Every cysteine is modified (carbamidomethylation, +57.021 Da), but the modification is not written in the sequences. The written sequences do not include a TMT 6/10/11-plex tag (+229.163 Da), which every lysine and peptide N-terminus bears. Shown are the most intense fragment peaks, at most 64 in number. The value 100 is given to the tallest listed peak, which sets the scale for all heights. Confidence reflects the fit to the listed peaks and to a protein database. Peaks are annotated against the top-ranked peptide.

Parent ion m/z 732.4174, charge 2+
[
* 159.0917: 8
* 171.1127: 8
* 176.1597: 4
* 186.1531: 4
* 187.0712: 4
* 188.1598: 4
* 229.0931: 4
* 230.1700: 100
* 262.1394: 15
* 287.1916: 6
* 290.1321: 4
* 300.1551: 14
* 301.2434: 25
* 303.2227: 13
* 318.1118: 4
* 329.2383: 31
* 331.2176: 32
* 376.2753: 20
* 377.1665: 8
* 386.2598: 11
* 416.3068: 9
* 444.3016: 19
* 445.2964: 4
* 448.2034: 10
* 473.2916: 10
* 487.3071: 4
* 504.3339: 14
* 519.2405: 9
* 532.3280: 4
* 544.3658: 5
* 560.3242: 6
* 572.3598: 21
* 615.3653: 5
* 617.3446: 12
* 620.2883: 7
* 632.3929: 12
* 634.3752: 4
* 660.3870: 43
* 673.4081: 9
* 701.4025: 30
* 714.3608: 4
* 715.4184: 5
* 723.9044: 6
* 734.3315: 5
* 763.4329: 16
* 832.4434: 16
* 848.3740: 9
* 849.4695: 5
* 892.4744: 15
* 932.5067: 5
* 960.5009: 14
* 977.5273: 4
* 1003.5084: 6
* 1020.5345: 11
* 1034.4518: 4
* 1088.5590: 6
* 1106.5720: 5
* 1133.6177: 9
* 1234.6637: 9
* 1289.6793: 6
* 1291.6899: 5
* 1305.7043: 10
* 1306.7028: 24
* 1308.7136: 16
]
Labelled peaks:
376.2753,y1 +K
504.3339,y2 +Q
632.3929,y3 +Q
763.4329,y4 +M
892.4744,y5 +E
1020.5345,y6 +Q
1133.6177,y7 +I
331.2176,b1 +T
444.3016,b2 +I
572.3598,b3 +Q
701.4025,b4 +E
832.4434,b5 +M
960.5009,b6 +Q
1088.5590,b7 +Q
487.3071,y2-NH3
615.3653,y3-NH3
1003.5084,y6-NH3
303.2227,a1
416.3068,a2
544.3658,a3
673.4081,a4
932.5067,a6
723.9044,prec-NH3(2+)
230.1700,cleaved tag
Shortlist:
1) TIQEMQQK [99%]
PTMs: only the fixed ones
Precursor error: -1.2 ppm
From protein: Alpha-actinin-4 (Actn4, P57780)
Residues: 325-332
Species: Mus musculus

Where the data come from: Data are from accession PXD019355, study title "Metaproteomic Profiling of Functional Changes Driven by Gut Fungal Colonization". The sample is from Mus musculus. Sample details: material: jejunal tissue. The digest was prepared with trypsin. Peptides were fragmented with HCD and the spectra were recorded on Orbitrap Fusion Lumos.